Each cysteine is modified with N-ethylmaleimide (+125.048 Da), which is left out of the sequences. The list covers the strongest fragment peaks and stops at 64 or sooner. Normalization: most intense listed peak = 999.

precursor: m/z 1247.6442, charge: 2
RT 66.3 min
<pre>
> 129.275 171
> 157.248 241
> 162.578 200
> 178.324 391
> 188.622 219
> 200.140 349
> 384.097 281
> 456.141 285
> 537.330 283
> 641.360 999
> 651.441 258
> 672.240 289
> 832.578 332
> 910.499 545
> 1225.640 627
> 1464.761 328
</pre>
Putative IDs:
1. LAASPLTSSDSPAAPAFPATPPASAAK | low
Explained peaks: y2-18 at 200.140 | y7 at 641.360 | y10 at 910.499 | y13 at 1225.640 | y16 at 1464.761

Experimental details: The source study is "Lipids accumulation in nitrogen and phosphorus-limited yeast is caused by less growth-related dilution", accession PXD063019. The study's record names Yarrowia lipolytica and Rhodotorula toruloides. The sample: strain: IFO0880; material: cells; method: label-free data-dependent acquisition, Orbitrap Fusion Lumos. The protease here was trypsin. The technique used to fragment the peptides was HCD.